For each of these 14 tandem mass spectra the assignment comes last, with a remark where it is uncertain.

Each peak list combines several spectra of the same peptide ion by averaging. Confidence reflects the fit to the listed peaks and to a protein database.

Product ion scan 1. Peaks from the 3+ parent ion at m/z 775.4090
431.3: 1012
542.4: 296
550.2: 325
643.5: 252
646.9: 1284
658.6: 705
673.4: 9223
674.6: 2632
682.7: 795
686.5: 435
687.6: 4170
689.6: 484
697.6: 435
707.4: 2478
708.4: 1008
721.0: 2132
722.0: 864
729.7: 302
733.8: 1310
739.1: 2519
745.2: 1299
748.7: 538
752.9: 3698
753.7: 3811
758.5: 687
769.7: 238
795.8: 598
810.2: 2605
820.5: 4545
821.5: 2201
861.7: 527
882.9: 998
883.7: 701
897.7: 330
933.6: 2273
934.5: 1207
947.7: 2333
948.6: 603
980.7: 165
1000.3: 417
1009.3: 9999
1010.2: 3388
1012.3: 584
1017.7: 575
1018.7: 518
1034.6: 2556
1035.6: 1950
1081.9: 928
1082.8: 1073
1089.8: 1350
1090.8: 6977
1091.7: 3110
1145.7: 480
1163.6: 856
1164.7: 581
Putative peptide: [iTRAQ4plex]-Q[Gln->pyro-Glu]LENYK[iTRAQ4plex]NETILFEQQR - 90%
Modifications: an iTRAQ 4-plex tag on the N-terminus, cyclisation to pyroglutamate on Q1 and an iTRAQ 4-plex tag on K6
Formula: C98[13C]6H162N26[15N]2O32
Calculated monoisotopic mass: 2323.2052 Da
Cleavages seen: 7 of 15
Protein: ATP synthase subunit b, chloroplastic (atpF, P56759)
Order not fixed by the main ion series: Q1-N7, Q14-R16
Identified fragments: y3+ (431.3) | y5+ (707.4) | y6+ (820.5) | y7+ (933.6) | y8+ (1034.6) | y9+ (1163.6) | b10++ (752.9) | b12++ (882.9) | b13++ (947.7) | y4-H2O+ (542.4) | y9-H2O+ (1145.7) | b5-NH3+ (758.5) | b9-H2O++ (687.6) | parent-H2O+++ (769.7) | y5+ isotope (708.4) | y6+ isotope (821.5) | y7+ isotope (934.5) | y8+ isotope (1035.6) | y9+ isotope (1164.7)

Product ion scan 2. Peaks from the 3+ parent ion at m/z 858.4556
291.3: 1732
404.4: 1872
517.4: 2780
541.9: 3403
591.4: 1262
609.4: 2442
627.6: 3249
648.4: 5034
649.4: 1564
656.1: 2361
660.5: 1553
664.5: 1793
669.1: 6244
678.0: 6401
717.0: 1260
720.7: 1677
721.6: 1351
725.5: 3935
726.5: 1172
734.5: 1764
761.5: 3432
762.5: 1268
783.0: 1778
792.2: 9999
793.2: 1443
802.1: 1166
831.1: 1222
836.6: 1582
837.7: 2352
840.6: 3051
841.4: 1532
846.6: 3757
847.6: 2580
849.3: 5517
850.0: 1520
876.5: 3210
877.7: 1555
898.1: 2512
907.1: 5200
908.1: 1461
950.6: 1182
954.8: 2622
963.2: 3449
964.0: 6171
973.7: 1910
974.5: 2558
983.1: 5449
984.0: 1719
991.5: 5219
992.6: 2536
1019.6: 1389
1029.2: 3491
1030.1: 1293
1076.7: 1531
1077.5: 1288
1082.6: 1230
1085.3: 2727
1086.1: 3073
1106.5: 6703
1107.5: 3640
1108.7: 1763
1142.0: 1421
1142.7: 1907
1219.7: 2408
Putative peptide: [iTRAQ4plex]-IITHPNFN[Deamidated]GNTLDN[Deamidated]DIMLIK[iTRAQ4plex] - 90%; alternatively [iTRAQ4plex]-IITHPN[Deamidated]FNGNTLDN[Deamidated]DIMLIK[iTRAQ4plex] - 5%
These differ only in where the modification sits.
Modifications: an iTRAQ 4-plex tag on the N-terminus, deamidation on N8, deamidation on N14 and an iTRAQ 4-plex tag on K20
Formula: C109[13C]6H185N27[15N]2O35S
Calculated monoisotopic mass: 2572.3451 Da
Cleavages seen: 12 of 19
Order not fixed by the main ion series: I1-H4, P5-N8, G9-N10
Identified fragments for the first candidate: y1+ (291.3) | y2+ (404.4) | y3+ (517.4) | y4+ (648.4) | y5+ (761.5) | y6+ (876.5) | y7+ (991.5) | y8+ (1106.5) | y9+ (1219.7) | y16++ (983.1) | b4+ (609.4) | b8+ (1082.6) | b8++ (541.9) | b10++ (627.6) | b11++ (678.0) | b12++ (734.5) | b13++ (792.2) | b14++ (849.3) | b15++ (907.1) | b16++ (963.2) | b17++ (1029.2) | b19++ (1142.0) | b4-H2O+ (591.4) | b11-H2O++ (669.1) | b12-H2O++ (725.5) | b13-H2O++ (783.0) | b15-H2O++ (898.1) | b18-H2O++ (1076.7) | y4+ isotope (649.4) | y5+ isotope (762.5) | y7+ isotope (992.6) | y8+ isotope (1107.5)

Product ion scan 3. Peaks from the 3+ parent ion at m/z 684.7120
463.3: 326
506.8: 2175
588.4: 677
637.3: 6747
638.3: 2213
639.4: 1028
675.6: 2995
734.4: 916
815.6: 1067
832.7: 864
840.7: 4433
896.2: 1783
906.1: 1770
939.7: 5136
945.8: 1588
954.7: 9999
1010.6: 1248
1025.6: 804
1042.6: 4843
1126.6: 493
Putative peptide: [iTRAQ4plex]-VETLLNLDTK[iTRAQ4plex]PYSDR - 90%
Modifications: an iTRAQ 4-plex tag on the N-terminus and an iTRAQ 4-plex tag on K10
Formula: C85[13C]6H150N22[15N]2O29
Calculated monoisotopic mass: 2051.1143 Da
Cleavages seen: 4 of 14
Protein: Glutamine synthetase, chloroplastic/mitochondrial (GLN2, Q43127)
Order not fixed by the main ion series: V1-E2, T3-D8, T9-K10, P11-D14
Identified fragments: y5+ (637.3) | y7+ (1010.6) | y13++ (840.7) | b8+ (1042.6) | b14++ (939.7) | y14-H2O++ (896.2) | b8-NH3+ (1025.6) | b9-NH3+ (1126.6) | y5+ isotope (638.3)

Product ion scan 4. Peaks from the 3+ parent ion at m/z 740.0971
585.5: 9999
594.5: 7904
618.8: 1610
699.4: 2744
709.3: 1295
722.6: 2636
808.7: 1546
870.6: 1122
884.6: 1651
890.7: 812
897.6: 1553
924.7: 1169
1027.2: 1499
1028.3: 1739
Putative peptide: [iTRAQ4plex]-AK[iTRAQ4plex]EEQLSLINQLNSAK[iTRAQ4plex] - 60%
Identified fragments: b8++ (594.5) | b8-H2O++ (585.5)

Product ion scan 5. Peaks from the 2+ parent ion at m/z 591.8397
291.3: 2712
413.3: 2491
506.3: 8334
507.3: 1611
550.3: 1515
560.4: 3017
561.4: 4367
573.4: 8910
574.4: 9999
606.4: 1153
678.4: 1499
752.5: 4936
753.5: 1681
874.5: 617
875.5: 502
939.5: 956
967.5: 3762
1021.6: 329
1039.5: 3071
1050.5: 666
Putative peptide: [iTRAQ4plex]-ANTFVSQK[iTRAQ4plex] - 99%
Modifications: an iTRAQ 4-plex tag on the N-terminus and an iTRAQ 4-plex tag on K8
Formula: C47[13C]6H87N13[15N]2O15
Calculated monoisotopic mass: 1181.6648 Da
Cleavages seen: 4 of 7
Protein: Malate dehydrogenase, chloroplastic (At3g47520, Q9SN86)
Order not fixed by the main ion series: N2-T3, F4-V5, S6-Q7
Identified fragments: y1+ (291.3) | y3+ (506.3) | y5+ (752.5) | y7+ (967.5) | b3-H2O+ (413.3) | b4-H2O+ (560.4) | b7-H2O+ (874.5) | a4+ (550.3) | y3+ isotope (507.3) | y5+ isotope (753.5)

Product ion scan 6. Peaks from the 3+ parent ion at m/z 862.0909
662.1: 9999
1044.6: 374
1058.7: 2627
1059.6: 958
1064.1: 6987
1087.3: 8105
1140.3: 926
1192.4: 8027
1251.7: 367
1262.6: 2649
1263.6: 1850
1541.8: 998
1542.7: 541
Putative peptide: [iTRAQ4plex]-GPLGNC[Carbamidomethyl]VFTGDYDREALDATLR - 60%
Identified fragments: y9+ (1044.6) | y11++ (662.1) | y18++ (1058.7) | y19++ (1087.3) | y21++ (1192.4) | b11+ (1262.6) | b20-H2O++ (1140.3) | b11+ isotope (1263.6)

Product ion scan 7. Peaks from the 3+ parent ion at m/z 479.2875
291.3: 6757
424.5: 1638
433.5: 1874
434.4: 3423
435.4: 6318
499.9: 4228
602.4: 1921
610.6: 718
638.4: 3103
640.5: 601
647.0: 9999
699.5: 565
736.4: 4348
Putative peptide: [iTRAQ4plex]-K[iTRAQ4plex]NAVVSEEK[iTRAQ4plex] - 90%
Modifications: an iTRAQ 4-plex tag on the N-terminus, an iTRAQ 4-plex tag on K1 and an iTRAQ 4-plex tag on K9
Formula: C54[13C]9H110N15[15N]3O19
Calculated monoisotopic mass: 1434.8408 Da
Cleavages seen: 2 of 8
Order not fixed by the main ion series: K1-A3, V4-E8
Identified fragments: y1+ (291.3) | b3+ (602.4) | b6-H2O++ (435.4) | b7-H2O++ (499.9)

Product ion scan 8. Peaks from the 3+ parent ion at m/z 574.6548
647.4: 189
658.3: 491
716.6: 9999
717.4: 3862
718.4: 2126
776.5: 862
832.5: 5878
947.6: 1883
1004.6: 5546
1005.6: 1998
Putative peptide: [iTRAQ4plex]-ETMPNIQQVFVK[iTRAQ4plex] - 60%
Identified fragments: b11++ (716.6)

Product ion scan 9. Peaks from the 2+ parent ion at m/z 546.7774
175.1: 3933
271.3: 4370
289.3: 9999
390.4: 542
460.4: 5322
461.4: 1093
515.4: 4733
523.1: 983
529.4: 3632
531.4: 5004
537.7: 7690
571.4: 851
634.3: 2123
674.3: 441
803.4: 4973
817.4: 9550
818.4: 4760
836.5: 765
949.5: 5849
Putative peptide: [iTRAQ4plex]-MIDEGDLR - 90%
Modifications: an iTRAQ 4-plex tag on the N-terminus
Formula: C42[13C]3H77N12[15N]O16S
Calculated monoisotopic mass: 1091.5403 Da
Cleavages seen: 3 of 7
Protein: Geranylgeranyl diphosphate reductase, chloroplastic (CHLP, Q9CA67)
Order not fixed by the main ion series: I2-E4, G5-L7
Identified fragments: y1+ (175.1) | y4+ (460.4) | y7+ (817.4) | y5-H2O+ (571.4) | parent-H2O++ (537.7) | y4+ isotope (461.4) | y7+ isotope (818.4)

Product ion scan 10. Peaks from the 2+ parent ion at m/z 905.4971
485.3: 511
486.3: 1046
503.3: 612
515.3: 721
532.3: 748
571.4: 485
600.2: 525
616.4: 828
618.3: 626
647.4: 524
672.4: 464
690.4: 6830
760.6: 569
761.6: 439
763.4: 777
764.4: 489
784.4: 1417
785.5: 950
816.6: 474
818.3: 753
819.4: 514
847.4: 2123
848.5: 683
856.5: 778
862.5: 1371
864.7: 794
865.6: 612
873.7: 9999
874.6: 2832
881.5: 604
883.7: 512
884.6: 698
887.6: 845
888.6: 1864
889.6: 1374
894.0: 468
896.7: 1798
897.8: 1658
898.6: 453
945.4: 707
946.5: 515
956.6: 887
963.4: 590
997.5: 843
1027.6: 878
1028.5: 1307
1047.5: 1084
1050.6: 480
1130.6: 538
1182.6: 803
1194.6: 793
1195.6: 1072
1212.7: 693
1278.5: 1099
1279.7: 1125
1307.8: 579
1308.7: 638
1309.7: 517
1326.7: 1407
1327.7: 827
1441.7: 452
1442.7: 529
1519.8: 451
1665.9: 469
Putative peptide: [iTRAQ4plex]-DGSVLM[Oxidation]SISLDQLK[iTRAQ4plex] - 99%
Modifications: an iTRAQ 4-plex tag on the N-terminus, oxidation on M6 and an iTRAQ 4-plex tag on K14
Formula: C72[13C]6H136N18[15N]2O26S
Calculated monoisotopic mass: 1808.9797 Da
Cleavages seen: 8 of 13
Protein: 4-hydroxy-3-methylbut-2-en-1-yl diphosphate synthase (ferredoxin), chloroplastic (ISPG, F4K0E8)
Order not fixed by the main ion series: D1-V4, S7-I8, Q12-L13
Identified fragments: y3+ (532.3) | y4+ (647.4) | y5+ (760.6) | y6+ (847.4) | y8+ (1047.5) | y9+ (1194.6) | y10+ (1307.8) | b4+ (503.3) | b5+ (616.4) | b6+ (763.4) | b8+ (963.4) | b9+ (1050.6) | b11+ (1278.5) | b13+ (1519.8) | b4-H2O+ (485.3) | b8-H2O+ (945.4) | parent-H2O++ (896.7) | b6+ isotope (764.4) | y6+ isotope (848.5) | b8-H2O+ isotope (946.5)

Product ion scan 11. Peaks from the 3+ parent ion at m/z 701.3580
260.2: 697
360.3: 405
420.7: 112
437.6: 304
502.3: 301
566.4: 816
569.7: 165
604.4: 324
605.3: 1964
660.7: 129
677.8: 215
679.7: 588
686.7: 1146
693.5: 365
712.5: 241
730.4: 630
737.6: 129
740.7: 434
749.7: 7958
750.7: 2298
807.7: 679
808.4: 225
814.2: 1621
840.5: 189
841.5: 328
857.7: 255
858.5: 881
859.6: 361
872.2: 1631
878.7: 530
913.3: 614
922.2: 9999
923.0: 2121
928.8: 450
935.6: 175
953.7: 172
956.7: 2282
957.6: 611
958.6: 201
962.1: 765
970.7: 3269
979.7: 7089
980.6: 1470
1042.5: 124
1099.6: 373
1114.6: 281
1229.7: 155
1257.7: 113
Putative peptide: [iTRAQ4plex]-N[Deamidated]SEELREGAIQQLENAR - 99%
Modifications: an iTRAQ 4-plex tag on the N-terminus and deamidation on N1
Formula: C83[13C]3H144N27[15N]O33
Calculated monoisotopic mass: 2101.0522 Da
Cleavages seen: 10 of 16
Protein: ATP synthase subunit b, chloroplastic (atpF, P56759)
Order not fixed by the main ion series: L5-E7, G8-A9, Q12-L13, N15-R17
Identified fragments: y3+ (360.3) | y6+ (730.4) | y7+ (858.5) | y10+ (1099.6) | y13++ (749.7) | y14++ (814.2) | y15++ (878.7) | y16++ (922.2) | b1+ (260.2) | b4+ (605.3) | b7++ (502.3) | b9++ (566.4) | b11++ (686.7) | b13++ (807.7) | b14++ (872.2) | y6-H2O+ (712.5) | y7-NH3+ (841.5) | b9-NH3+ (1114.6) | y7+ isotope (859.6)

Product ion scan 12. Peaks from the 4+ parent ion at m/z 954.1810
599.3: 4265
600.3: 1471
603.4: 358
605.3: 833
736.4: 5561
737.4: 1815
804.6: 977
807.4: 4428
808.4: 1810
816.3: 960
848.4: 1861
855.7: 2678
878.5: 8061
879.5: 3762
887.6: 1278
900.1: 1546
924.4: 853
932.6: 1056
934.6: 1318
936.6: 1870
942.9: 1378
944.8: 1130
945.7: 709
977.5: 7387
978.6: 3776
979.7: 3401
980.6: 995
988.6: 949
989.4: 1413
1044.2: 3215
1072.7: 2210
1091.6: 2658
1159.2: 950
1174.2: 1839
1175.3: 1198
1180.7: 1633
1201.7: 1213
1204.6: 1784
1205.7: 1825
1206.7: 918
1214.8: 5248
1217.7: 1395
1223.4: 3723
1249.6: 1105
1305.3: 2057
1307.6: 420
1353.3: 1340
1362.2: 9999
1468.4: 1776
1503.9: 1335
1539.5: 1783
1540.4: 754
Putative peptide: [iTRAQ4plex]-ETTENESANEGYRFGQEEETYN[Deamidated]IVAAHGYFGR - 65%; alternatively [iTRAQ4plex]-ETTENESANEGYRFGQ[Deamidated]EEETYNIVAAHGYFGR - 15%; alternatively [iTRAQ4plex]-ETTENESAN[Deamidated]EGYRFGQEEETYNIVAAHGYFGR - 10%; alternatively [iTRAQ4plex]-ETTEN[Deamidated]ESANEGYRFGQEEETYNIVAAHGYFGR - 5%
These differ only in where the modification sits.
Protein: Photosystem II protein D1 (psbA, P83755)
Identified fragments for the first candidate: y5+ (599.3) | y6+ (736.4) | y7+ (807.4) | y8+ (878.5) | y9+ (977.5) | y11+ (1205.7) | y11++ (603.4) | b4+ (605.3) | b6+ (848.4) | b10+ (1249.6) | b17++ (1044.2) | b20++ (1223.4) | b21++ (1305.3) | b28+++ (1091.6) | b20-H2O++ (1214.8) | b8-NH3+ or y26+++ (989.4) | b27+++ or y10-H2O+ (1072.7) | y5+ isotope (600.3) | y6+ isotope (737.4) | y7+ isotope (808.4) | y8+ isotope (879.5) | y9+ isotope (978.6) | y11+ isotope (1206.7)

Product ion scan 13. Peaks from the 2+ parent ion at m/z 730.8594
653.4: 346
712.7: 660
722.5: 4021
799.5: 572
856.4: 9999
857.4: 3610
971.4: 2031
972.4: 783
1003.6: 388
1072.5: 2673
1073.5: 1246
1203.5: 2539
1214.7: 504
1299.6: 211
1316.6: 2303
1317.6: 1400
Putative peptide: [iTRAQ4plex]-LMTDGFNSC[Carbamidomethyl]K[iTRAQ4plex] - 99%
Modifications: an iTRAQ 4-plex tag on the N-terminus, carbamidomethylation on C9 and an iTRAQ 4-plex tag on K10
Formula: C56[13C]6H101N15[15N]2O19S2
Calculated monoisotopic mass: 1459.7043 Da
Cleavages seen: 5 of 9
Protein: Glutamate--glyoxylate aminotransferase 1 (GGAT1, Q9LR30)
Order not fixed by the main ion series: F6-K10
Identified fragments: y5+ (799.5) | y6+ (856.4) | y7+ (971.4) | y8+ (1072.5) | y9+ (1203.5) | y6+ isotope (857.4) | y7+ isotope (972.4) | y8+ isotope (1073.5)

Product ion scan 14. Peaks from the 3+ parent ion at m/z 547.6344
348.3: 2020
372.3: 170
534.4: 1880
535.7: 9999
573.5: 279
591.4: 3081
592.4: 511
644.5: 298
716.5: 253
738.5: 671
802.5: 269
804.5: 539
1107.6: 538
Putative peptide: [iTRAQ4plex]-VSIEAASTFGWGK[iTRAQ4plex] - 99%
Modifications: an iTRAQ 4-plex tag on the N-terminus and an iTRAQ 4-plex tag on K13
Formula: C70[13C]6H117N17[15N]2O21
Calculated monoisotopic mass: 1639.8813 Da
Cleavages seen: 6 of 12
Protein: Transketolase-1, chloroplastic (TKL-1, Q8RWV0)
Order not fixed by the main ion series: V1-A5, A6-S7, G12-K13
Identified fragments: y2+ (348.3) | y3+ (534.4) | y4+ (591.4) | y5+ (738.5) | b5+ (644.5) | b7+ (802.5) | b10+ (1107.6) | y4+ isotope (592.4)

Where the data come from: The sample under study is from Arabidopsis thaliana. Dissociation method: CID. Low-resolution MS/MS; allow 0.5 m/z on fragment masses.